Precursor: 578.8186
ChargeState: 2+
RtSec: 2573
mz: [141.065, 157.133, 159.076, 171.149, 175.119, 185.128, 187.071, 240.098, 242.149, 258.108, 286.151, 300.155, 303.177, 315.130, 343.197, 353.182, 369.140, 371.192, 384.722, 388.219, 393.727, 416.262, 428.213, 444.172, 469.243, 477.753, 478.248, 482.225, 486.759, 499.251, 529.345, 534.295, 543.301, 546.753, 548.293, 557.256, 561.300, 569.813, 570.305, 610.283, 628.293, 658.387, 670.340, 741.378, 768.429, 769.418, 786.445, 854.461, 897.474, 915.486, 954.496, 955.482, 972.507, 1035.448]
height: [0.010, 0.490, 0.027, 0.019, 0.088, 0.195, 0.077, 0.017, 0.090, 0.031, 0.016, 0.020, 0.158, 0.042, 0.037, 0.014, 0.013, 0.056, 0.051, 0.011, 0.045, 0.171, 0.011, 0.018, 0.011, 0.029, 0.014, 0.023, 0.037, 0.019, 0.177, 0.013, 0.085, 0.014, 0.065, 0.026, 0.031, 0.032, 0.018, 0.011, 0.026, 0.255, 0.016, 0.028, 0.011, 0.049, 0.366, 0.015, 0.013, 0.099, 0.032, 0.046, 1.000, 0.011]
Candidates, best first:
* ALGEQELIQR, very high, 99%
Formula: C49H85N15O17
Calculated monoisotopic mass: 1155.6248 Da
Intensity explained: 95%
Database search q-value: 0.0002
Neutral mass: 1155.623 Da
Order taken from the database: none
Assignments: 175.119 is y1, 303.177 is y2, 416.262 is y3, 529.345 is y4, 658.387 is y5, 786.445 is y6, 393.727 is y6++, 915.486 is y7, 972.507 is y8, 486.759 is y8++, 543.301 is y9++, 185.128 is b2, 242.149 is b3, 371.192 is b4, 499.251 is b5, 628.293 is b6, 741.378 is b7, 854.461 is b8, 286.151 is y2-NH3, 768.429 is y6-H2O, 769.418 is y6-NH3, 384.722 is y6-H2O++, 897.474 is y7-H2O, 954.496 is y8-H2O, 955.482 is y8-NH3, 477.753 is y8-H2O++, 478.248 is y8-NH3++, 534.295 is y9-H2O++, 353.182 is b4-H2O, 482.225 is b5-NH3, 610.283 is b6-H2O, 157.133 is a2, 343.197 is a4, 569.813 is parent-H2O++, 570.305 is parent-NH3++, 159.076 is GE-CO internal, 187.071 is GE internal, 240.098 is EQ-H2O internal, 258.108 is EQ internal, 300.155 is LGE internal, 315.130 is GEQ internal, 428.213 is LGEQ internal, 444.172 is GEQE internal

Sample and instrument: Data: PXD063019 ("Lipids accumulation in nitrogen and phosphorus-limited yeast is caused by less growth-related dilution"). Species listed for the study: Yarrowia lipolytica and Rhodotorula toruloides. Recorded for this sample: strain: IFO0880; material: cells; method: label-free data-dependent acquisition, Orbitrap Fusion Lumos. Proteolytic enzyme: trypsin. These are HCD spectra.